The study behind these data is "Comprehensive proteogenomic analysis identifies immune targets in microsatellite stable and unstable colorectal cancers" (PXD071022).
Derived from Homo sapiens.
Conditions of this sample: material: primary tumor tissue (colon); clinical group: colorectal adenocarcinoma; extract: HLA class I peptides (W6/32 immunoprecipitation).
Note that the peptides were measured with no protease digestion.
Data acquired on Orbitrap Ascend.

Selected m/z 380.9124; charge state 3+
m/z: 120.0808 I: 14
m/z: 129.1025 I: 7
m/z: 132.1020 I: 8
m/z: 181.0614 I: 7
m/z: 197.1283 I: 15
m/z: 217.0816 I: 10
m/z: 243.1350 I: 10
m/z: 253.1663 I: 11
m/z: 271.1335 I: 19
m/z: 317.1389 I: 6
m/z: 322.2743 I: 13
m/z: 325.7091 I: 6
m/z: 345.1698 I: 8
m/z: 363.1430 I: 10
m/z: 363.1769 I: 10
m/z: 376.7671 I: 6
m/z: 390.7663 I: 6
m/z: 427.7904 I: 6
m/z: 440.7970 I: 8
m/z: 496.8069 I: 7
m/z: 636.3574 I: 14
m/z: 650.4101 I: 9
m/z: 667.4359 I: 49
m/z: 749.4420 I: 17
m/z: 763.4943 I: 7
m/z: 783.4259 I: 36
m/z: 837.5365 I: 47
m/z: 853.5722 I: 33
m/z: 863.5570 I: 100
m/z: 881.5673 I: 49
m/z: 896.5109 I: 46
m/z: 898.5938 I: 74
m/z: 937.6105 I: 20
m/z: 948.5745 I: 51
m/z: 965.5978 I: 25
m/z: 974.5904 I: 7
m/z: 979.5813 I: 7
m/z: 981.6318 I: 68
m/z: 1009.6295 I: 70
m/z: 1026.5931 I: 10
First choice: LRQLRLTQL 99%
Theoretical neutral mass: 1139.7139 Da
Precursor error: +1.3 ppm
Intensity explained: 47%
Bonds covered: 4 of 8
Measured neutral mass: 1139.715 Da
Order not shown by the fragments: L1-R5
Fragment annotation:
m/z: 120.0808 I: 14 label: ?
m/z: 129.1025 I: 7 label: ?
m/z: 132.1020 I: 8 label: y1
m/z: 181.0614 I: 7 label: ?
m/z: 197.1283 I: 15 label: ?
m/z: 217.0816 I: 10 label: ?
m/z: 243.1350 I: 10 label: y2-NH3
m/z: 253.1663 I: 11 label: b2-NH3
m/z: 271.1335 I: 19 label: ?
m/z: 317.1389 I: 6 label: ?
m/z: 322.2743 I: 13 label: ?
m/z: 325.7091 I: 6 label: b5-NH3^2+
m/z: 345.1698 I: 8 label: ?
m/z: 363.1430 I: 10 label: ?
m/z: 363.1769 I: 10 label: ?
m/z: 376.7671 I: 6 label: ?
m/z: 390.7663 I: 6 label: b6^2+
m/z: 427.7904 I: 6 label: ?
m/z: 440.7970 I: 8 label: ?
m/z: 496.8069 I: 7 label: b8-NH3^2+
m/z: 636.3574 I: 14 label: ?
m/z: 650.4101 I: 9 label: b5-NH3
m/z: 667.4359 I: 49 label: b5
m/z: 749.4420 I: 17 label: ?
m/z: 763.4943 I: 7 label: b6-NH3
m/z: 783.4259 I: 36 label: ?
m/z: 837.5365 I: 47 label: ?
m/z: 853.5722 I: 33 label: a7
m/z: 863.5570 I: 100 label: b7-H2O
m/z: 881.5673 I: 49 label: b7
m/z: 896.5109 I: 46 label: ?
m/z: 898.5938 I: 74 label: ?
m/z: 937.6105 I: 20 label: ?
m/z: 948.5745 I: 51 label: ?
m/z: 965.5978 I: 25 label: ?
m/z: 974.5904 I: 7 label: ?
m/z: 979.5813 I: 7 label: ?
m/z: 981.6318 I: 68 label: a8
m/z: 1009.6295 I: 70 label: b8
m/z: 1026.5931 I: 10 label: ?